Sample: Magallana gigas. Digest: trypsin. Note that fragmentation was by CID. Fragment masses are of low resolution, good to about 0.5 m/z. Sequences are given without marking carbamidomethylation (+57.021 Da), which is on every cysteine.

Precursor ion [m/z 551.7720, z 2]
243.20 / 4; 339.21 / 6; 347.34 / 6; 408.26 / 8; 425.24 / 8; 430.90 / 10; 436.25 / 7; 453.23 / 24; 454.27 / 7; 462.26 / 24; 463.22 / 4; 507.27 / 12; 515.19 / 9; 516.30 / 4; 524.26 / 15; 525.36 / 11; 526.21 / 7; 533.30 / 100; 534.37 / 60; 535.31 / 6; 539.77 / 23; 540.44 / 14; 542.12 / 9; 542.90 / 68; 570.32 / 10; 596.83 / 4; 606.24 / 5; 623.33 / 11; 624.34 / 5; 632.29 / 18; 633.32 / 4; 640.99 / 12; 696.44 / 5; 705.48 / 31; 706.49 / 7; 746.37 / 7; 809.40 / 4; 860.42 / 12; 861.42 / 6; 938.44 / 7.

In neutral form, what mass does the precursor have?
The value is 1101.529 Da, the product of (m/z − 1.00728) and 2.

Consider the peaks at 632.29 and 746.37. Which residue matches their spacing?
A gap of 114.08 fits asparagine (N), residue mass 114.04.

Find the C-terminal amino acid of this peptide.
K = lysine.

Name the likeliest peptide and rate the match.
ELNNVADAEK (prob. 0.99)

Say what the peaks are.
y3 347.34 | y4 462.26 | y5 533.30 | y6 632.29 | y7 746.37 | y8 860.42 | y8(2+) 430.90 | b2 243.20 | b5 570.32 | y5-H2O 515.19 | b3-H2O 339.21 | b4-H2O 453.23 | b6-H2O 623.33 | b8-H2O 809.40 | b9-H2O 938.44 | parent-H2O(2+) 542.90 | y4 iso1 463.22 | y6 iso1 633.32 | y8 iso1 861.42

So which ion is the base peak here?
The ion y5 accounts for m/z 533.30: the last 5 residues (ADAEK), charge 1+.

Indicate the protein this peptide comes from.
Protein disulfide-isomerase (CGI_10011652, K1Q7T5), residues 130 to 139; number of other genes with the same peptide: 6.